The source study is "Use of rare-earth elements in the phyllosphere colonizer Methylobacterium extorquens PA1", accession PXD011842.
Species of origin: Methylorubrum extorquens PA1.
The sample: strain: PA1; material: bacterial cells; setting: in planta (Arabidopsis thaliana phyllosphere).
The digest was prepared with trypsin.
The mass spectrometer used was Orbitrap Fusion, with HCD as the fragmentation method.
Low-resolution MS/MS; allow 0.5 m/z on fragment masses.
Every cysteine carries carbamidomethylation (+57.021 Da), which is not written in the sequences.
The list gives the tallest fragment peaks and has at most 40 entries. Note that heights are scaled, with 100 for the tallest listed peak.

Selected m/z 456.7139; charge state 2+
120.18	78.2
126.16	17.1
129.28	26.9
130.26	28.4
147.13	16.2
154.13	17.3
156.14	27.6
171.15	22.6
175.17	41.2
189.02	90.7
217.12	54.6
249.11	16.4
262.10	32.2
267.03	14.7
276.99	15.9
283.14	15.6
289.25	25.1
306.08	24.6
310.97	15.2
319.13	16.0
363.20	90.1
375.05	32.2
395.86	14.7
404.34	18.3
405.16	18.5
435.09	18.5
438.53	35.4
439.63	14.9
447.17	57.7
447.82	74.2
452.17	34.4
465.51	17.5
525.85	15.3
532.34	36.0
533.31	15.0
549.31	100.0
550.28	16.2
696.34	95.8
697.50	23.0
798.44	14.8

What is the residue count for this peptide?
It contains 7 residues.

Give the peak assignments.
549.31 is y4, 696.34 is y5, 189.02 is a2, 363.20 is y3, 120.18 is imm(F), 447.82 is parent-18^2+, 217.12 is b2, 175.17 is y1, 262.10 is y2, 697.50 is y5 isotope, 404.34 is y6-18^2+, 550.28 is b4

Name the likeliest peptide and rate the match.
#1 SEFWTSR: 0.99

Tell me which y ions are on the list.
y1, y2, y3, y4 and y5.

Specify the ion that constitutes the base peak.
At m/z 549.31: y4, corresponding to the last 4 residues (WTSR), charge 1+.

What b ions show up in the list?
b2 and b4.